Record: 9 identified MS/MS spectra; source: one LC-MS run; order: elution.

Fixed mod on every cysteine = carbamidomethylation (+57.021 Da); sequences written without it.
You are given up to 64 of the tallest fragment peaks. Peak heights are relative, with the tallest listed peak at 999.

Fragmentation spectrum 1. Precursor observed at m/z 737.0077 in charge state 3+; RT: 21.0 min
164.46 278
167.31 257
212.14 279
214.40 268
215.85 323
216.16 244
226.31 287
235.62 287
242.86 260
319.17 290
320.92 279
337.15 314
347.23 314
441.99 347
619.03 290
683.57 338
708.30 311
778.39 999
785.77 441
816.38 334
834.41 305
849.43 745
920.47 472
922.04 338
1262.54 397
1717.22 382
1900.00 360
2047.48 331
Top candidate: KGEEDEKTEENAAADSASTVK [highly likely, 90%]
Monoisotopic mass: 2208.0030 Da; Share of listed intensity explained: 28%; Measured neutral mass: 2208.001 Da
Labelled peaks: 347.23 y3, 778.39 y8, 849.43 y9, 920.47 y10, 816.38 b7

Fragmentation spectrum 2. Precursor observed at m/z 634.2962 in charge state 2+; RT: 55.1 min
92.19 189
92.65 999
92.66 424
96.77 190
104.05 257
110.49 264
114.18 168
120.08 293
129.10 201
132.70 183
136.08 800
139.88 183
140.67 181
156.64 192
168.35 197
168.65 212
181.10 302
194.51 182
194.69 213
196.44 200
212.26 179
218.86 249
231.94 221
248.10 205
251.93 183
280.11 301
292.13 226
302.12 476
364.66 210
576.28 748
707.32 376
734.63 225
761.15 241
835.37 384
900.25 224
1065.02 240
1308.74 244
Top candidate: MSTIQMPSGGMK [highly likely, 90%]
Monoisotopic mass: 1266.5771 Da; Share of listed intensity explained: 25%; Measured neutral mass: 1266.578 Da
Labelled peaks: 576.28 y6, 707.32 y7, 835.37 y8, 129.10 y1-H2O, 302.12 b3-H2O, 292.13 a3, 104.05 immonium M

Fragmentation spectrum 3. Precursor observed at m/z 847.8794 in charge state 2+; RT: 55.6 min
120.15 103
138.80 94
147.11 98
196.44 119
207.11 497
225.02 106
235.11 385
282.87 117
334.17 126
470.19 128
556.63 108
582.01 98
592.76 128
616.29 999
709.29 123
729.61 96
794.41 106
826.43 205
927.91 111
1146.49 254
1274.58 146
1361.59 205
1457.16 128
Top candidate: SFVSQCCPLPEQDK [almost certain, 99%]
Monoisotopic mass: 1693.7440 Da; Share of listed intensity explained: 65%; Measured neutral mass: 1693.744 Da
Labelled peaks: 147.11 y1, 616.29 y5, 826.43 y7, 1146.49 y9, 1361.59 y11, 235.11 b2, 334.17 b3, 207.11 a2, 470.19 internal PEQD

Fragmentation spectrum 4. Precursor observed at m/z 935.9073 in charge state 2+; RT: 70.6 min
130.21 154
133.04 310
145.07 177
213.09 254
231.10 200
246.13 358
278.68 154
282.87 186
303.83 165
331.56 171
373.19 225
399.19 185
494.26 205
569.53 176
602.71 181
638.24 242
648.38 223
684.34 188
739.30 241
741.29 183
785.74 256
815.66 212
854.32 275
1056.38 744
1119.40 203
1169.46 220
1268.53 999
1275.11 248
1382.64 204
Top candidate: ETVCIVLSDDTCSDEK [highly likely, 90%]
Monoisotopic mass: 1869.7972 Da; Share of listed intensity explained: 52%; Measured neutral mass: 1869.800 Da
Labelled peaks: 638.24 y5, 739.30 y6, 854.32 y7, 1056.38 y9, 1169.46 y10, 1268.53 y11, 231.10 b2, 213.09 b2-H2O, 684.34 b6-H2O, 373.19 internal VCI, 133.04 immonium C(cam)

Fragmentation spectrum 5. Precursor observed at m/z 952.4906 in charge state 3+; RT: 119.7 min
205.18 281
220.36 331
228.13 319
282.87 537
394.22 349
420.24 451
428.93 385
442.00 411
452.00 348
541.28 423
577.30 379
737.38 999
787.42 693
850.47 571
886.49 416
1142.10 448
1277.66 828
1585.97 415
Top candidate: RGGGNVVFVSSVAGYQPMQALGPYSVSK [highly likely, 90%]
Monoisotopic mass: 2854.4436 Da; Share of listed intensity explained: 59%; Measured neutral mass: 2854.450 Da
Labelled peaks: 420.24 y4, 737.38 y7, 850.47 y8, 1277.66 y12, 541.28 b6, 787.42 b8, 394.22 b8 2+, 886.49 b9, 228.13 internal VAG

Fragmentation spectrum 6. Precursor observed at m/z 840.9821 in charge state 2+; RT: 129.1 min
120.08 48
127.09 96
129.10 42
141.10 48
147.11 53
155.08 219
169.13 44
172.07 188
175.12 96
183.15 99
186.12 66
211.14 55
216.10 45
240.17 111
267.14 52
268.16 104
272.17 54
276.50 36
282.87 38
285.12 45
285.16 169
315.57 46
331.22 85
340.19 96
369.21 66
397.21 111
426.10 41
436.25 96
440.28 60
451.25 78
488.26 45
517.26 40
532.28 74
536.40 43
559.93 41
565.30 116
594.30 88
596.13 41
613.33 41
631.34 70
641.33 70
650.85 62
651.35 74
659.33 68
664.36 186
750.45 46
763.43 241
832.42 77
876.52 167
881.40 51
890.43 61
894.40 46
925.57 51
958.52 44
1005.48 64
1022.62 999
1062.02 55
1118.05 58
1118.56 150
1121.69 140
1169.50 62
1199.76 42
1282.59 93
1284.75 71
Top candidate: GPLEYVPPAAVEVVLK [highly likely, 90%]
Monoisotopic mass: 1679.9498 Da; Share of listed intensity explained: 43%; Measured neutral mass: 1679.950 Da
Labelled peaks: 147.11 y1, 925.57 y9, 1022.62 y10, 1121.69 y11, 1284.75 y12, 155.08 b2, 268.16 b3, 397.21 b4, 659.33 b6, 129.10 y1-H2O, 641.33 b6-H2O, 127.09 a2, 240.17 a3, 369.21 a4, 631.34 a6, 340.19 internal PLE, 436.25 internal PPAAV, 565.30 internal PPAAVE

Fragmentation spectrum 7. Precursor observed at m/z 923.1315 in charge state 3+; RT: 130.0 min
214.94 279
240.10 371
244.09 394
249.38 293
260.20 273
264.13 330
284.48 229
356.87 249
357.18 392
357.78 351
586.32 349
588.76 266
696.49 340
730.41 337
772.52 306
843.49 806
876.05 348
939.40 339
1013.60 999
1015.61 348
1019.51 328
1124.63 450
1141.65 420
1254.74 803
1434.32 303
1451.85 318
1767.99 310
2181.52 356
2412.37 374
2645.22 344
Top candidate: QYSDKYDEVGAEQLQGLLNDQILK [highly likely, 90%]
Monoisotopic mass: 2766.3712 Da; Share of listed intensity explained: 45%; Measured neutral mass: 2766.373 Da
Labelled peaks: 260.20 y2, 730.41 y6, 843.49 y7, 1013.60 y9, 1141.65 y10, 1254.74 y11, 1124.63 y10-NH3, 264.13 a2, 244.09 internal DQ, 357.18 internal DQI

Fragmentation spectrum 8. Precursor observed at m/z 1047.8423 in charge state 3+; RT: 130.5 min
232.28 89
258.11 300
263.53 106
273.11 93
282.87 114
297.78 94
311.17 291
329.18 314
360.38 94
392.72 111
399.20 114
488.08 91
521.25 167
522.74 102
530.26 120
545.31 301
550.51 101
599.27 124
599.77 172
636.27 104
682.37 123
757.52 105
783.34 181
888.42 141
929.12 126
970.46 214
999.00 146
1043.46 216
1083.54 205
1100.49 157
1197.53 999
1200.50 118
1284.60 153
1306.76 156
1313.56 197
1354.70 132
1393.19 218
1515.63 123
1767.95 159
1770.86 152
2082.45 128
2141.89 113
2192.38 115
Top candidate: EAGVPDGLFCVVQGGAETGTLLCQHPMVAK [highly likely, 90%]
Monoisotopic mass: 3140.5093 Da; Share of listed intensity explained: 22%; Measured neutral mass: 3140.505 Da
Labelled peaks: 545.31 y5, 682.37 y6, 970.46 y8, 1083.54 y9, 1354.70 y12, 999.00 y19 2+, 258.11 b3, 399.20 internal PMVA, 530.26 internal PDGLF

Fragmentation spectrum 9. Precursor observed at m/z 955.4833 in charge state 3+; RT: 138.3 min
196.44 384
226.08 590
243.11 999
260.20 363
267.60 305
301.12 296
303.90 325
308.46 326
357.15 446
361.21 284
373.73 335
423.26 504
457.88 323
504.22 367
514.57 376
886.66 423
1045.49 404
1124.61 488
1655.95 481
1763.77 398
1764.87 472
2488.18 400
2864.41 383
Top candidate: NQNFDGIVLVTQSHDTLTSELEYLK [highly likely, 90%]
Monoisotopic mass: 2863.4240 Da; Share of listed intensity explained: 43%; Measured neutral mass: 2863.428 Da
Labelled peaks: 260.20 y2, 423.26 y3, 1764.87 y15, 243.11 b2, 357.15 b3, 504.22 b4, 226.08 b2-NH3, 2864.41 parent

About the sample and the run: The analysed material came from Sparus aurata. Sample conditions: material: skin mucus; treatment: hypoxia. Peptides were generated by digestion with trypsin. Tandem mass spectra were obtained on Q Exactive.